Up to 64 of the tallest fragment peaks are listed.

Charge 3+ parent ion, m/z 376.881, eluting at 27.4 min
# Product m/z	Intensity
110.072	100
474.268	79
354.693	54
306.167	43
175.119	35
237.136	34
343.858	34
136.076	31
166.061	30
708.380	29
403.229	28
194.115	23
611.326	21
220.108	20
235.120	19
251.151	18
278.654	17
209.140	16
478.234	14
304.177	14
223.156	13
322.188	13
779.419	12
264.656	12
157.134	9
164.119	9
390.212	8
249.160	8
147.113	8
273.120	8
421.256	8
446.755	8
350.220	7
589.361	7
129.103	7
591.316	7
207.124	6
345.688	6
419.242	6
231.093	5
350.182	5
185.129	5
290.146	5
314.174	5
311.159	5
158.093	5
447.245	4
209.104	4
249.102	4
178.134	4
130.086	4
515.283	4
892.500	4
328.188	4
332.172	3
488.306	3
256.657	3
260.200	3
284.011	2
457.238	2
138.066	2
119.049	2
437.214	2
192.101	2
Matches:
1. VHLAPHALDR | 0.99
Modifications: none; Calculated monoisotopic mass: 1127.6200 Da; Bonds covered: 9 of 9; Source protein: Monocarboxylate transporter 11 (SLC16A11, Q8NCK7); Protein positions: 263-272; Species: Homo sapiens; Order taken from the database: none
Assignments: 110.072: immonium H | 157.134: LA-28 internal | 158.093: y1-17 | 175.119: y1 | 185.129: LA internal | 207.124: PH-28 internal | 209.104: HA internal | 209.140: a2 | 223.156: HL-28 internal | 235.120: PH internal | 237.136: b2 | 251.151: HL internal | 273.120: y2-17 | 290.146: y2 | 306.167: y5^2+ | 322.188: HLA internal | 328.188: b6^2+ | 343.858: y9^3+ | 345.688: y6-18^2+ | 350.220: b3 | 354.693: y6^2+ | 390.212: y7^2+ | 403.229: y3 | 419.242: HLAP internal | 421.256: b4 | 437.214: HALD internal | 446.755: y8^2+ | 457.238: y4-17 | 474.268: y4 | 515.283: y9^2+ | 611.326: y5 | 708.380: y6 | 779.419: y7 | 892.500: y8

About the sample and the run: Sample origin: Homo sapiens. Peptides were fragmented with HCD.